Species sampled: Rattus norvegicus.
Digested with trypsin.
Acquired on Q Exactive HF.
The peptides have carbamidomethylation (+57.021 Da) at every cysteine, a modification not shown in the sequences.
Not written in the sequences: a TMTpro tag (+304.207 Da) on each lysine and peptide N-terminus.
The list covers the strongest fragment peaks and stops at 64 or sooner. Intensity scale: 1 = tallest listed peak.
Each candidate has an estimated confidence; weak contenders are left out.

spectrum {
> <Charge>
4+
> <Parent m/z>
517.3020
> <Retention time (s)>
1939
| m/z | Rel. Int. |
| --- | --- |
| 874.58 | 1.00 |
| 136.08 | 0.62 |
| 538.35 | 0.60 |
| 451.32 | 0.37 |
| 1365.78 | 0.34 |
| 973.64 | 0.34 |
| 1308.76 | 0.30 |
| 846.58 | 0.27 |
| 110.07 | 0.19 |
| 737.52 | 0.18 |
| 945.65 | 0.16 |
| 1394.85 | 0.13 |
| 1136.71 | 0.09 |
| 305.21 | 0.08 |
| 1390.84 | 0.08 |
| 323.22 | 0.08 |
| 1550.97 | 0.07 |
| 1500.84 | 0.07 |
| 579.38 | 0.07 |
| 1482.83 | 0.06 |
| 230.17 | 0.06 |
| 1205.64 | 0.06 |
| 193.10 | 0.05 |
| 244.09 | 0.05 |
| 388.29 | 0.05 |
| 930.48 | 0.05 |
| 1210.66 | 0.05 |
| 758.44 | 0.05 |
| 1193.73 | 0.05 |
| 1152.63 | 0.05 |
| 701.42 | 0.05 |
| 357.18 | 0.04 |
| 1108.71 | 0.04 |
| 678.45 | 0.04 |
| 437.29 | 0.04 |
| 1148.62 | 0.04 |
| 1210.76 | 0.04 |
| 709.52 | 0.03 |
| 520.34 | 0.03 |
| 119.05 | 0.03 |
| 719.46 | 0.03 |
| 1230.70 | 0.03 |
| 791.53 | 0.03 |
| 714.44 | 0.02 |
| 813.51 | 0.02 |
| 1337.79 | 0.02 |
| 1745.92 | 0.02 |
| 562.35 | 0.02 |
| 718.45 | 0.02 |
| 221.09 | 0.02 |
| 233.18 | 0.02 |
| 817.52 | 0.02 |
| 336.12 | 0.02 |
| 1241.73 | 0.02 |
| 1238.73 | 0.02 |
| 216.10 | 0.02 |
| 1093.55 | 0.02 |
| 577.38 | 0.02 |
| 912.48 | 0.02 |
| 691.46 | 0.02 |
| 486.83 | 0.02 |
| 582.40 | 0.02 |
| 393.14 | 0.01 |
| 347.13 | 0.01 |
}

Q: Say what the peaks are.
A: y1 451.32, y2 538.35, y3 701.42, y4 758.44, y6 930.48, y7 1093.55, b1 737.52, b2 874.58, b3 973.64, b4 1136.71, b5 1193.73, b6 1308.76, b7 1365.78, y2-H2O 520.34, y6-H2O 912.48, a1 709.52, a2 846.58, a3 945.65, a4 1108.71, a7 1337.79, internal-YG-CO 193.10, internal-YG 221.09, internal-YGN[Deamidated] 336.12, internal-YGN[Deamidated]G 393.14, imm. H 110.07, imm. Y 136.08, whole tag 305.21

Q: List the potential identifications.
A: KHVYGN[Deamidated]GYSK (prob. 99%)

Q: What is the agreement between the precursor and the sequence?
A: A theoretical m/z of 517.3017 puts the error at +0.5 ppm.

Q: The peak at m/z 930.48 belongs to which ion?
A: The m/z 930.48 peak is y6, meaning the last 6 residues (GNGYSK), charge 1+.

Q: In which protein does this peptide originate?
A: Nectin-1 (Nectin1, A6J3U6), residues 392 to 401; it is shared, with other genes numbering 2.

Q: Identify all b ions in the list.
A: b1, b2, b3, b4, b5, b6 and b7.